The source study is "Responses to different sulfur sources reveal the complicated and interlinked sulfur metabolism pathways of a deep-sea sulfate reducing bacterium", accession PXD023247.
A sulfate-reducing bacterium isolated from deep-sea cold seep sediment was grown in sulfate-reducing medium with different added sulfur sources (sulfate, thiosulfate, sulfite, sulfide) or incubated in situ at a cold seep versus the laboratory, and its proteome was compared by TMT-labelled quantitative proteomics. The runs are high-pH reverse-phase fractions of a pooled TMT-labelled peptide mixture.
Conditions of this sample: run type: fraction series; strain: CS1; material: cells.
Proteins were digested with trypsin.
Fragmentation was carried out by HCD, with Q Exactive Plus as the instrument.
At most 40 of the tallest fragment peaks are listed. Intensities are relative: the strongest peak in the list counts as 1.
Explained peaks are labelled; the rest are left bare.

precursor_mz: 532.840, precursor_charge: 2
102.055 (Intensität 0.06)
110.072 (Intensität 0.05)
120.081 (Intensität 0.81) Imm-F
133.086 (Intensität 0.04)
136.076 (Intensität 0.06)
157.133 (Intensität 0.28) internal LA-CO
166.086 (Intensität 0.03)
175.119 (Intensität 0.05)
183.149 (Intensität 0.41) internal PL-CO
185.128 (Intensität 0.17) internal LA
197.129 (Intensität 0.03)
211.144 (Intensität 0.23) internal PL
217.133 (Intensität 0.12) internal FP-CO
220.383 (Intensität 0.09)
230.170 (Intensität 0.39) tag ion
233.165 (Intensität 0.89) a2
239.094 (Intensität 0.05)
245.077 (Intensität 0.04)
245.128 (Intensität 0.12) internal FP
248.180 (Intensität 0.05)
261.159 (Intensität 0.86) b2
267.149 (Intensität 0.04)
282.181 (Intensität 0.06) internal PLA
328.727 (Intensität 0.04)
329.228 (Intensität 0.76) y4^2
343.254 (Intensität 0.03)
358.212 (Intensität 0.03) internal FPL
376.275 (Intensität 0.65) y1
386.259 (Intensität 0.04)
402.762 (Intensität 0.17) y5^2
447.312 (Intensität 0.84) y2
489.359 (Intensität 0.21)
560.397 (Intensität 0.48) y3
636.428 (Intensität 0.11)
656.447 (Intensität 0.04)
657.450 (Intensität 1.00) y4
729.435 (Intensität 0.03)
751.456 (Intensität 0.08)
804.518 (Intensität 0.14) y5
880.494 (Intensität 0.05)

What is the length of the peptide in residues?
7 residues long.

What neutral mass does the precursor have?
M = (m/z − 1.00728) × 2 = 1063.665 Da.

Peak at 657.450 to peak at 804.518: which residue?
The residue mass of phenylalanine (F) is 147.068, which matches the gap of 147.068.

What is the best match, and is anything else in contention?
IFFPLAK[TMT6plex] (almost certain)